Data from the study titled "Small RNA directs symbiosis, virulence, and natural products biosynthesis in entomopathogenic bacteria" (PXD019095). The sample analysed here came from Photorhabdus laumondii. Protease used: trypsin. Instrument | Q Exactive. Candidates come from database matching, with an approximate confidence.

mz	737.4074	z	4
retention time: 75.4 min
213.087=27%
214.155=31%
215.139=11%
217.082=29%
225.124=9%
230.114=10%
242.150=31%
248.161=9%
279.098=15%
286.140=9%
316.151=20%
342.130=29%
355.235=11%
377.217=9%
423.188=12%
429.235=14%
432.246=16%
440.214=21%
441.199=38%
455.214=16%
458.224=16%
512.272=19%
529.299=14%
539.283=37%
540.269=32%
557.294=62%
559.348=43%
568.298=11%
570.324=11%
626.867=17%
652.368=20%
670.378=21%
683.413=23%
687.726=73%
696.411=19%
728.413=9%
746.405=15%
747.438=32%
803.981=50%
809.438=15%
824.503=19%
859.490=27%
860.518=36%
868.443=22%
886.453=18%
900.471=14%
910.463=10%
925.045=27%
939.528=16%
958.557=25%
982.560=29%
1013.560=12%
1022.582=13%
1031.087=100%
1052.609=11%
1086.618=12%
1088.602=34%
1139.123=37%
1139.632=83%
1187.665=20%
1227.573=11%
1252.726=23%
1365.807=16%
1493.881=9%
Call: QLTDVITDPDELLQLLSLDKHPTLTK - 0.99
PTMs: none | Calculated mass: 2945.5961 Da | Bonds covered: 20 of 25 | From protein: L-lysine 2,3-aminomutase (epmB, A0A6L9JRL5) | Protein positions: 18-43 | Taxon: Photorhabdus laumondii
Peak annotations: 248.161 -> y2 +TK | 559.348 -> y5 +PTL | 696.411 -> y6 +H | 824.503 -> y7 +K | 939.528 -> y8 +D | 1052.609 -> y9 +L | 1139.632 -> y10 +S | 570.324 -> y10++ | 1252.726 -> y11 +L | 626.867 -> y11++ | 1365.807 -> y12 +L | 683.413 -> y12++ | 1493.881 -> y13 +Q | 747.438 -> y13++ | 803.981 -> y14++ +L | 860.518 -> y15++ +L | 925.045 -> y16++ +E | 982.560 -> y17++ +D | 1031.087 -> y18++ +P | 687.726 -> y18+++ | 1088.602 -> y19++ +D | 1139.123 -> y20++ +T | 242.150 -> b2 +QL | 458.224 -> b4 +TD | 557.294 -> b5 +V | 670.378 -> b6 +I | 886.453 -> b8 +TD | 1227.573 -> b11 +PDE | 1022.582 -> y18-NH3++ | 225.124 -> b2-NH3 | 440.214 -> b4-H2O | 441.199 -> b4-NH3 | 539.283 -> b5-H2O | 540.269 -> b5-NH3 | 652.368 -> b6-H2O | 868.443 -> b8-H2O | 214.155 -> a2 | 529.299 -> a5 | 213.087 -> DP internal | 215.139 -> LT internal | 217.082 -> TD internal | 316.151 -> TDV internal | 342.130 -> PDE internal | 355.235 -> LLQ internal | 429.235 -> LTDV internal | 455.214 -> PDEL internal | 568.298 -> PDELL internal